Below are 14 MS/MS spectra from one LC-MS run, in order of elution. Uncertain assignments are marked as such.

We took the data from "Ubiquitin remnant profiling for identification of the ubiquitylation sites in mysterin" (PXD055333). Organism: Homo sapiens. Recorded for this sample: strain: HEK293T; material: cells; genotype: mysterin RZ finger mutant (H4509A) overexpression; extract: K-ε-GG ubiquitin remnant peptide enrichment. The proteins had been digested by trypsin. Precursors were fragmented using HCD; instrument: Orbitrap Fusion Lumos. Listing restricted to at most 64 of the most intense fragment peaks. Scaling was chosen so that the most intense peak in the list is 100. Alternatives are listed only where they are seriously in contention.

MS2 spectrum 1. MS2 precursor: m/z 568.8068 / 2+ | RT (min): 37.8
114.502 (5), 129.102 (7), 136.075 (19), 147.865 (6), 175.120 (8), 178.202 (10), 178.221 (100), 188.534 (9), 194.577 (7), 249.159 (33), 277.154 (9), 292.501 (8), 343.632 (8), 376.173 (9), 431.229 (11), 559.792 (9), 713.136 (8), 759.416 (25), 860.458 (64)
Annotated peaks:
m/z 175.12: y1+ +R
m/z 759.42: y6+
m/z 860.46: y7+ +T
m/z 277.15: b2+ +YL
m/z 249.16: a2+
m/z 559.79: p-H2O++
m/z 136.08: immonium Y
Shortlist: {"YLTGEK[+114.0429]GVR": "90%"}
Modified residues: a diglycine remnant of ubiquitin on K6 | Calculated monoisotopic mass: 1135.5986 Da | Error: +0.4 ppm | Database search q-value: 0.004 | Precursor neutral mass: 1135.599 Da

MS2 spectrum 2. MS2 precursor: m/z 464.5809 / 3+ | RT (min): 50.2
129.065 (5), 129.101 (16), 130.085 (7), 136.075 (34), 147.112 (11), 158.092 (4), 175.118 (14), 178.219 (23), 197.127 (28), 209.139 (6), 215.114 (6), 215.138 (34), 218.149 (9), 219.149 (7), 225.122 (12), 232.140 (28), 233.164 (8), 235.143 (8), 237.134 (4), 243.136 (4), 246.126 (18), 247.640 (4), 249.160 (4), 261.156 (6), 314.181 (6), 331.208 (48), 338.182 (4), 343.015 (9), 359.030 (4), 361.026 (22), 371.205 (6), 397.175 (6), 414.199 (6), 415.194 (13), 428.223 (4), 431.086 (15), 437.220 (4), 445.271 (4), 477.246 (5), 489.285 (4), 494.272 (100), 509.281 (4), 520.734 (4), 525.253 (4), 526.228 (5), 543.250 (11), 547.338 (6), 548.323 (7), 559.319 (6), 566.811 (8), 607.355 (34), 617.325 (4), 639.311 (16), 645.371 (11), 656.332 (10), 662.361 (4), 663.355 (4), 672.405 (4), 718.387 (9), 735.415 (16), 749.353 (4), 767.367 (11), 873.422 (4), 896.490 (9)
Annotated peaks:
m/z 175.12: y1+ +R
m/z 494.27: y4+ +TAF
m/z 247.64: y4++
m/z 607.36: y5+ +L
m/z 735.42: y7+ +GA
m/z 158.09: y1-NH3+
m/z 477.25: y4-NH3+
m/z 718.39: y7-NH3+
m/z 639.31: b5-H2O+
m/z 767.37: b7-H2O+
m/z 415.19: internal GDK[+114.0429]
Shortlist: {"IGDK[+114.0429]EGALTAFR": "90%"}
Modified residues: a diglycine remnant of ubiquitin on K4 | Calculated monoisotopic mass: 1390.7205 Da | Error: +0.3 ppm | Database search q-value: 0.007 | Precursor neutral mass: 1390.721 Da

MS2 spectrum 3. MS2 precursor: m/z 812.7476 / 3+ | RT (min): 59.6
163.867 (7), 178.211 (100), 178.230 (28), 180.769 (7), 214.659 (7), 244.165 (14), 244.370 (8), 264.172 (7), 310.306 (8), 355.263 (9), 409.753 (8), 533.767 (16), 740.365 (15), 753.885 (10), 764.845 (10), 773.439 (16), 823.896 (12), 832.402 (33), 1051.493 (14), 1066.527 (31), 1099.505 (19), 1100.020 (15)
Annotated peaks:
m/z 1066.53: y10+
m/z 533.77: y10++
m/z 740.37: y14++
m/z 832.40: y16++ +PS
m/z 773.44: b7+
m/z 823.90: y16-NH3++
m/z 753.89: b15-H2O++
Shortlist: {"GLGK[+114.0429]GFVPSPTSQPGGHESLVDR": "60%"}
Precursor neutral mass: 2435.221 Da

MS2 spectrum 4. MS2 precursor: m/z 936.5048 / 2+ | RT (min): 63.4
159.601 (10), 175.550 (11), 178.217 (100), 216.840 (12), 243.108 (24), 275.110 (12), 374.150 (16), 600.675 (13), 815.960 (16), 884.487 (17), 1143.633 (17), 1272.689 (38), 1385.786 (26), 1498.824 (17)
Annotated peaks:
m/z 1143.63: y8+
m/z 1272.69: y9+ +E
m/z 1385.79: y10+ +I
m/z 243.11: b2+ +NQ
m/z 374.15: b3+ +M
Shortlist: {"NQMLIEEEVQKLK[+114.0429]R": "55%", "NQMLIEEEVQK[+114.0429]LKR": "35%"}
The site of the modification is ambiguous.
Precursor neutral mass: 1870.995 Da

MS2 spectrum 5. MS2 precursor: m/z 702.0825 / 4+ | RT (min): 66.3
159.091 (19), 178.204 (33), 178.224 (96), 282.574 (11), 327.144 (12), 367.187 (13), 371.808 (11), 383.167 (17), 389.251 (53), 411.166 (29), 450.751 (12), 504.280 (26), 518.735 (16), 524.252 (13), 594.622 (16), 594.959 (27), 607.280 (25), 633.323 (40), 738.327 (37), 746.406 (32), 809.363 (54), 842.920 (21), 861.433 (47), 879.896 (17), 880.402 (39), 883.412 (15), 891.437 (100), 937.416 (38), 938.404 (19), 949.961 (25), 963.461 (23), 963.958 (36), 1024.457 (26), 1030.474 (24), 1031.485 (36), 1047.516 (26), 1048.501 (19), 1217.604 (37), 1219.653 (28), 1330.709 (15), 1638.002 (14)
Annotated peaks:
m/z 389.25: y2+ +K[+114.0429]K
m/z 504.28: y3+ +D
m/z 633.32: y4+ +E
m/z 746.41: y5+ +L
m/z 861.43: y6+ +D
m/z 1047.52: y7+ +W
m/z 524.25: y7++
m/z 1217.60: y9+ +GL
m/z 1330.71: y10+ +I
m/z 842.92: y13++ +C[+57.0215]GH
m/z 891.44: y14++ +P
m/z 594.62: y14+++
m/z 963.46: y16++ +GS
m/z 411.17: b4+
m/z 607.28: b6+ +PV
m/z 738.33: b7+ +M
m/z 809.36: b8+ +A
m/z 880.40: b9+ +A
m/z 937.42: b10+ +G
m/z 1024.46: b11+ +S
m/z 879.90: b18++
m/z 1030.47: b20++ +WD
m/z 963.96: b19-H2O++
m/z 383.17: a4+
m/z 159.09: immonium W
m/z 594.96: y14+++ isotope
Shortlist: {"TDGHPVMAAGSPC[+57.0215]GHIGLWDLEDK[+114.0429]K": "98%"}
Modified residues: carbamidomethylation on C13 and a diglycine remnant of ubiquitin on K24 | Calculated monoisotopic mass: 2804.3010 Da | Error: -0.0 ppm | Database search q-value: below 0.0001 | Precursor neutral mass: 2804.301 Da

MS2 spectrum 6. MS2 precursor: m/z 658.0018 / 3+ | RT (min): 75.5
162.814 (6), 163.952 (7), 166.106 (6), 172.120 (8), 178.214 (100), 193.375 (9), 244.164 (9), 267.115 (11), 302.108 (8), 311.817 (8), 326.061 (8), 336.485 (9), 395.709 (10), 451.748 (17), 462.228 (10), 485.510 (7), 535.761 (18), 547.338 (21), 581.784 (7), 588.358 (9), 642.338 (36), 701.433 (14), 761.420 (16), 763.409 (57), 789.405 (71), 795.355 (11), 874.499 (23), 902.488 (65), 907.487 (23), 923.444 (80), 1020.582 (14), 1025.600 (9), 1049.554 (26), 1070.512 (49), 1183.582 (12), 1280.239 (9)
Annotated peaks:
m/z 244.16: y2+ +PK
m/z 547.34: y4+ +FR
m/z 763.41: y6+ +SE
m/z 923.44: y7+ +C[+57.0215]
m/z 462.23: y7++
m/z 1070.51: y8+ +F
m/z 535.76: y8++
m/z 1183.58: y9+ +L
m/z 642.34: b6+
m/z 789.41: b7+ +F
m/z 902.49: b8+ +L
m/z 451.75: b8++
m/z 1049.55: b9+ +F
m/z 874.50: a8+
Shortlist: {"RPPSGFFLFC[+57.0215]SEFRPK": "90%"}
Modified residues: carbamidomethylation on C10 | Calculated monoisotopic mass: 1970.9825 Da | Error: +0.5 ppm | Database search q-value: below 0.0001 | Precursor neutral mass: 1970.984 Da

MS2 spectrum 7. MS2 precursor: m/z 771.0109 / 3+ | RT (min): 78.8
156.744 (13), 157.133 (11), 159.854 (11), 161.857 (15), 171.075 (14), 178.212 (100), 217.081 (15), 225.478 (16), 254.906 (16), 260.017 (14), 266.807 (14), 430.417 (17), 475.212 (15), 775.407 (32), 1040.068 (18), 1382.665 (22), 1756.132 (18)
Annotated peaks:
m/z 775.41: y6+
m/z 217.08: b2+ +TD
Shortlist: {"TDGDYYTLDDMFVSK[+114.0429]AAER": "60%"}
Precursor neutral mass: 2310.011 Da

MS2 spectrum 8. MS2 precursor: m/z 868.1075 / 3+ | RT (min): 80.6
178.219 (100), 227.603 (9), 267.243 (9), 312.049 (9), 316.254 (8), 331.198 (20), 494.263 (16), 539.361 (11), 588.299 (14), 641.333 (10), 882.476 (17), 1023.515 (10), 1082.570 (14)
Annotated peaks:
m/z 331.20: y3+ +PSK
m/z 494.26: y4+ +Y
m/z 641.33: y5+ +F
m/z 882.48: y7+ +QI
Shortlist: {"EVTVK[+114.0429]GIDASDYQTVQIFYPSK": "60%"}
Precursor neutral mass: 2601.301 Da

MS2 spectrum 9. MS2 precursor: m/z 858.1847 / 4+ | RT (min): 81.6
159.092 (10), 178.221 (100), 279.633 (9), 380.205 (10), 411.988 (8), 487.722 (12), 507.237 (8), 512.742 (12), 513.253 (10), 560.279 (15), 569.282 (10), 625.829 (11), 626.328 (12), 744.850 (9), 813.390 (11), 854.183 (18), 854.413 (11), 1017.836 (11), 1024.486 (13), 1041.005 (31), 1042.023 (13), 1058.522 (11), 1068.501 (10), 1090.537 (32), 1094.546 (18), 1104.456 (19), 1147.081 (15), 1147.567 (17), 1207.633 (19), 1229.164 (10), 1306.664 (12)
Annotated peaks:
m/z 487.72: y8++
m/z 1041.01: y18++
m/z 1090.54: y19++ +V
m/z 1147.08: y20++ +L
m/z 380.21: b2+ +HK[+114.0429]
m/z 1024.49: b10+
m/z 512.74: b10++
m/z 569.28: b11++ +I
m/z 625.83: b12++ +L
m/z 560.28: b11-H2O++
m/z 626.33: b12++ isotope
Shortlist: {"HK[+114.0429]LGGGSGESILVSQLQHGLTLEFEHSDSPR": "60%"}
Precursor neutral mass: 3428.710 Da

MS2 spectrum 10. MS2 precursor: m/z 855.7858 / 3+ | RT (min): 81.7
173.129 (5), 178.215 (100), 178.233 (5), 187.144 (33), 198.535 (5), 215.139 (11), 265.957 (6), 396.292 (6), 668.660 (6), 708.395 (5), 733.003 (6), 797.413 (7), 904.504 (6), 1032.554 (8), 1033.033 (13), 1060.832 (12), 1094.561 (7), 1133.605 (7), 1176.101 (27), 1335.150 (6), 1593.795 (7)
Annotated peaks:
m/z 708.40: y5+
m/z 1593.80: y12+
m/z 797.41: y12++
m/z 1032.55: y16++
m/z 1176.10: y19++ +SSL
m/z 215.14: b2+ +TI
m/z 187.14: a2+
Shortlist: {"TISSLEEIVEK[+114.0429]QGDTIEYLKR": "55%"}
Precursor neutral mass: 2564.336 Da

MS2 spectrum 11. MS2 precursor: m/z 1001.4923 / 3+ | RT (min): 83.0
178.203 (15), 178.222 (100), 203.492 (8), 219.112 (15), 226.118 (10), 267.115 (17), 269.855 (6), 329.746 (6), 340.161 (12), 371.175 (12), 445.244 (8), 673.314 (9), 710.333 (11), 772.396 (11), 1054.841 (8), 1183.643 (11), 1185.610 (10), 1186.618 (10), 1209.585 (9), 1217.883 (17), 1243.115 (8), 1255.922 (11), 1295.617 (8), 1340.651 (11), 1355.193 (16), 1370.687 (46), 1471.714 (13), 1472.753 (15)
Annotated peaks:
m/z 673.31: y5+
m/z 772.40: y6+ +V
m/z 1186.62: y10+
m/z 1370.69: y12+ +PS
m/z 1471.71: y13+ +T
m/z 267.12: a2+
m/z 340.16: internal PQN
m/z 371.18: internal PC[+57.0215]I
m/z 445.24: internal TK[+114.0429]T
m/z 710.33: internal PQNPC[+57.0215]I
Shortlist: {"YMPQNPC[+57.0215]IIATK[+114.0429]TPSSDVLVFDYTK": "60%"}
Precursor neutral mass: 3001.455 Da

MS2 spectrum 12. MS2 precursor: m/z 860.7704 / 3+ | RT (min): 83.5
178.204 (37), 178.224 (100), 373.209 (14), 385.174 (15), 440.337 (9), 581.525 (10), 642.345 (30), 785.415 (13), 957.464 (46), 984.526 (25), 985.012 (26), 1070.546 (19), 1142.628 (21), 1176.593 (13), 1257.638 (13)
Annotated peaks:
m/z 373.21: y3+ +PEK
m/z 642.35: y6+ +PTA
m/z 957.46: y8+ +WE
m/z 1070.55: y9+ +L
m/z 984.53: y16++
m/z 1176.59: y20++
m/z 385.17: internal PGTE
Shortlist: {"LDPGTEPLGTTK[+114.0429]WLWEPTAPEK": "90%"}
Modified residues: a diglycine remnant of ubiquitin on K12 | Calculated monoisotopic mass: 2579.2908 Da | Error: -0.5 ppm | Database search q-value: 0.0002 | Precursor neutral mass: 2579.289 Da

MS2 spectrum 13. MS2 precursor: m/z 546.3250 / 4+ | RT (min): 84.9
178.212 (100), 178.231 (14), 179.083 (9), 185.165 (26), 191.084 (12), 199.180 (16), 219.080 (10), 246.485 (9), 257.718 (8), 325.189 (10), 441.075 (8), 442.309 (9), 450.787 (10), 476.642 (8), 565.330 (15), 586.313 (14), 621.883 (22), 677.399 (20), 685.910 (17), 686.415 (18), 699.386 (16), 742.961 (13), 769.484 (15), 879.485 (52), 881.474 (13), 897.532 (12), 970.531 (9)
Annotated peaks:
m/z 450.79: y6++
m/z 565.33: y8++ +TQ
m/z 621.88: y9++ +L
m/z 685.91: y10++ +Q
m/z 586.31: b5+
m/z 699.39: b6+ +L
m/z 677.40: y10-NH3++
m/z 199.18: a2+
m/z 686.42: y10++ isotope
Shortlist: {"LIETELLQLTQLELK[+114.0429]RK": "70%", "LIETELLQLTQLELKRK[+114.0429]": "20%"}
The site of the modification is ambiguous.
Precursor neutral mass: 2181.271 Da

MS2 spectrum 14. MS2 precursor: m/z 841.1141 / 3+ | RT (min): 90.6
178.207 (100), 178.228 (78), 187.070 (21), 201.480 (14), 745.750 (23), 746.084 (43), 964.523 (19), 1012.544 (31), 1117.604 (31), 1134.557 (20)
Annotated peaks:
m/z 1012.54: y16++
m/z 1117.60: y18++ +PL
m/z 187.07: b2+ +GE
Shortlist: {"GETPLDMALQNK[+114.0429]NQLIIHMLK": "55%", "GETPLDMALQNKNQLIIHMLK[+114.0429]": "5%"}
The site of the modification is ambiguous.
Precursor neutral mass: 2520.320 Da